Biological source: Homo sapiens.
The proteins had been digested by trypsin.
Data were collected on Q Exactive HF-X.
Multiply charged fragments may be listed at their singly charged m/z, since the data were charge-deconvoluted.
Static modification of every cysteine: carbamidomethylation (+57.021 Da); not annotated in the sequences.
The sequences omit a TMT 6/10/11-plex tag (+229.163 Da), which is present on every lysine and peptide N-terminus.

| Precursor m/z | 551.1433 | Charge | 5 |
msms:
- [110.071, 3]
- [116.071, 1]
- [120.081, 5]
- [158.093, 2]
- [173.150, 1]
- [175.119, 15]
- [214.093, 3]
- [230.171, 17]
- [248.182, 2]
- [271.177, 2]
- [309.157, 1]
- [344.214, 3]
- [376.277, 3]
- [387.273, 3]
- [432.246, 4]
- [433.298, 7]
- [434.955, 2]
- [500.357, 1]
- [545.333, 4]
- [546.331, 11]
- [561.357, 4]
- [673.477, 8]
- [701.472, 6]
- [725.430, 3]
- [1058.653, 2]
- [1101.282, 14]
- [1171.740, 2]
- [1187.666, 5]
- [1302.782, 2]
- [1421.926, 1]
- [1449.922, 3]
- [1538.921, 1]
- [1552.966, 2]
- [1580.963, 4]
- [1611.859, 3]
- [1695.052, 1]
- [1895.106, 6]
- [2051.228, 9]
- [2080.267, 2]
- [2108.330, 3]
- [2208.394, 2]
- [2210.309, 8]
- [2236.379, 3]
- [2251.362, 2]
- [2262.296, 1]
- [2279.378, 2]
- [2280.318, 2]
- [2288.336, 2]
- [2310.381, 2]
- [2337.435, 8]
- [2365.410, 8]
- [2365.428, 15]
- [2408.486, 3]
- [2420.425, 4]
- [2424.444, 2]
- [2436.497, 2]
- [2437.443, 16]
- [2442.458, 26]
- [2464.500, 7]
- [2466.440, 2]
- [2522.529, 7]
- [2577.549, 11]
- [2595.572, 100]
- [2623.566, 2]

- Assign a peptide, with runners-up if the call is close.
  NKPFKFMLGKQEVIR
Estimated confidence: confident, 99%

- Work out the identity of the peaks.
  {"230.17": "cleaved tag", "175.12": "y1", "2365.43": "b12", "2051.23": "y13", "2337.44": "a12", "673.48": "a2", "2464.50": "b13", "701.47": "b2", "120.08": "Imm-F", "1580.96": "b7", "1449.92": "b6", "387.27": "y3", "2236.38": "b11", "2408.49": "y14", "344.21": "b1", "2108.33": "b10", "725.43": "y10++", "1058.65": "y7", "2436.50": "a13", "434.96": "b5+++", "1171.74": "y8", "1302.78": "y9", "158.09": "y1-NH3", "1552.97": "a7", "271.18": "y2-NH3", "2208.39": "a11", "1421.93": "a6"}

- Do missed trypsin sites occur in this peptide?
  2 altogether: after K5 and K10.

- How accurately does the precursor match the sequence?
  The expected m/z is 551.1434, making the error -0.1 ppm.

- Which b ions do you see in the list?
  b1, b2, b5, b6, b7, b10, b11, b12 and b13.

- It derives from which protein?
  Peptidyl-prolyl cis-trans isomerase FKBP1A (FKBP1A, P62942), residues 44 to 58; number of other genes with the same peptide: 1.